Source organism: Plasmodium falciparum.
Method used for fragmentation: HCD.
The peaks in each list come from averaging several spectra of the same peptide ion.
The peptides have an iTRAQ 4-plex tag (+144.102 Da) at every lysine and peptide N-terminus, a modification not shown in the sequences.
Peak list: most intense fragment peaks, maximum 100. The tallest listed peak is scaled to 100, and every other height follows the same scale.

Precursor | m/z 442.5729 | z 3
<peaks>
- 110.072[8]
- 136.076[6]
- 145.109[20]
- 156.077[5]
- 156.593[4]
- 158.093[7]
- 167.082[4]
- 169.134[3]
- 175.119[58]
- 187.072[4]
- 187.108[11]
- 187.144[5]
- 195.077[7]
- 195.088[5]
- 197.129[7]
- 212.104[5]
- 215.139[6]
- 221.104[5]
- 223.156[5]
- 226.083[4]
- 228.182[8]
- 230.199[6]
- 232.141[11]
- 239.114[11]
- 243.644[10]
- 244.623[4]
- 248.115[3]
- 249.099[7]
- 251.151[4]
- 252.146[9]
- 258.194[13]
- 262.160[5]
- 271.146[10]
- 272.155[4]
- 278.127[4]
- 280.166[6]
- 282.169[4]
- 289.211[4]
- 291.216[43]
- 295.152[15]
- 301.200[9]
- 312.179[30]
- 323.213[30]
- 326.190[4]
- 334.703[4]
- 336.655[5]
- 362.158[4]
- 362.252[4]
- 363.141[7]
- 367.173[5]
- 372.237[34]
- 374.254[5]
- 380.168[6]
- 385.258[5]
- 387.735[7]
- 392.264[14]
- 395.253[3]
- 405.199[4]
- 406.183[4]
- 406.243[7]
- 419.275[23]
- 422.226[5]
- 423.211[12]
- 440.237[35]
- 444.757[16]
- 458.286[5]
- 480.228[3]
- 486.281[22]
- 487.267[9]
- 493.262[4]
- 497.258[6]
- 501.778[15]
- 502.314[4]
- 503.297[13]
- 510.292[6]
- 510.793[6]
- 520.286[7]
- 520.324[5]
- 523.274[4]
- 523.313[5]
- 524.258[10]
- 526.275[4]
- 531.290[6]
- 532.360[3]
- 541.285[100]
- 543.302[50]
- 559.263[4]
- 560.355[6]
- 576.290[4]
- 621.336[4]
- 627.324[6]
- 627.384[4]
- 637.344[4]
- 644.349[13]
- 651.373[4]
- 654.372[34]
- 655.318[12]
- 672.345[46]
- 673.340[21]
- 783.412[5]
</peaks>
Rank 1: LNNGEITQHR
Confidence: almost certain
Chemical formula: C52[13C]3H92N19[15N]O18
Calculated mass: 1324.6969 Da
Backbone bonds with an ion: 9 of 9
Peak assignments: 110.072 Imm-H | 145.109 tag ion | 156.593 y2++ | 158.093 y1-NH3 | 175.119 y1 | 187.072 int GE | 187.144 int IT-CO | 197.129 int IT-H2O | 215.139 int IT | 230.199 a1 | 258.194 b1 | 271.146 y4++ | 295.152 y2-NH3 | 312.179 y2 | 367.173 int TQH | 372.237 b2 | 422.226 y3-H2O | 423.211 y3-NH3 | 440.237 y3 | 458.286 a3 | 486.281 b3 | 523.274 y4-H2O | 524.258 y4-NH3 | 526.275 b4-NH3 | 541.285 y4 | 543.302 b4 | 637.344 y5-NH3 | 644.349 a5 | 654.372 y5 | 655.318 b5-NH3 | 672.345 b5 | 673.340 b5 M+1 | 783.412 y6